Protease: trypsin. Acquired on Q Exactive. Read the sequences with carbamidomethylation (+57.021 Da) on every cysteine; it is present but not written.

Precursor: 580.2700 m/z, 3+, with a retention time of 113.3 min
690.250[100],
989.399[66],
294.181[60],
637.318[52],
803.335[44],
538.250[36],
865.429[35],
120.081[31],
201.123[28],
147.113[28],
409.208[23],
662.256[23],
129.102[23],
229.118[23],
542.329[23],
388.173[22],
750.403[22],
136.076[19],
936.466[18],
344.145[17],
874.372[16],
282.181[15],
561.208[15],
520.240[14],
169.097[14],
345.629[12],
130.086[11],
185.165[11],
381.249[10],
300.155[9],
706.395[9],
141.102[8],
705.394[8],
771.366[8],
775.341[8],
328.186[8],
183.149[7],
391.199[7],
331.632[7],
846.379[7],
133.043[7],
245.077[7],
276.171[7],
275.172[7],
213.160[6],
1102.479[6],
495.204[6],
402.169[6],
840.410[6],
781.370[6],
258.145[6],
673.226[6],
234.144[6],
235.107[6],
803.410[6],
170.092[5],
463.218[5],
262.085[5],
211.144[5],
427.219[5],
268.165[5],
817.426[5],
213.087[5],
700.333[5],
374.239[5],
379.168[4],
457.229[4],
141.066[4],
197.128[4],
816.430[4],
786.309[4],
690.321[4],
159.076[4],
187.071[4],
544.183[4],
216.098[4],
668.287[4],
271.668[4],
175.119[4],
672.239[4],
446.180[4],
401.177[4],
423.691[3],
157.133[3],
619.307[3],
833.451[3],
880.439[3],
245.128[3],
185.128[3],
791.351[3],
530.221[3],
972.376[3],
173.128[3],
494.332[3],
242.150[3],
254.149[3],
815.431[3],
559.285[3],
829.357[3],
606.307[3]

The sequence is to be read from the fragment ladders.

The precursor, m/z 580.2700 with charge state 3+, has neutral mass 1737.788 Da.

y series | from C-terminus | start H2O + H+ (19.018):
y1 147.113: +128.095 = K
y2 294.181: +147.068 = F
y3 409.208: +115.027 = D
y4 538.250: +129.042 = E
y5 637.318: +99.068 = V
y6 750.403: +113.085 = L/I
y7 865.429: +115.026 = D
y8 936.466: +71.037 = A
How far from the last y ion to MH+? 802.33 = an unread stretch

In the b series, reading runs from the N-terminus and begins at a proton (1.007):
b 446.180: +445.173 = an unread stretch
b 561.208: +115.028 = D
b 690.250: +129.042 = E
b 803.335: +113.085 = L/I
b 874.372: +71.037 = A
b 989.399: +115.027 = D
b 1102.479: +113.080 = L/I

Partial sequence: [gap 445.173]DELADLVEDFK. L = Leu or Ile.

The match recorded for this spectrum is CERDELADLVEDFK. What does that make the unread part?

445.173: C(+57.02)ER, 445.174 by calculation
Total: 1737.788 Da calculated, 1737.788 Da from the precursor.

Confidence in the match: very high, 99%
Peak assignments: 120.081: immonium F, 129.102: y1-H2O, 130.086: y1-NH3, 133.043: a1, 147.113: y1, 157.133: internal LA-CO, 159.076: internal AD-CO, 185.128: internal LA, 185.165: internal LV-CO, 187.071: internal AD, 201.123: internal DL-CO, 213.160: internal LV, 229.118: internal DL, 245.077: internal DE, 262.085: a2, 276.171: y2-H2O, 294.181: y2, 300.155: internal LAD, 328.186: internal DLV, 344.145: internal VED, 345.629: b5++, 391.199: y3-H2O, 401.177: internal ERD, 402.169: b6++, 409.208: y3, 446.180: b3, 457.229: internal DLVE, 495.204: b8++, 520.240: y4-H2O, 530.221: internal ERDE, 538.250: y4, 544.183: b4-NH3, 561.208: b4, 619.307: y5-H2O, 637.318: y5, 662.256: a5, 672.239: b5-H2O, 673.226: b5-NH3, 690.250: b5, 750.403: y6, 775.341: a6, 781.370: y13-NH3++, 786.309: b6-NH3, 803.335: b6, 846.379: a7, 865.429: y7, 874.372: b7, 936.466: y8, 972.376: b8-NH3, 989.399: b8, 1102.479: b9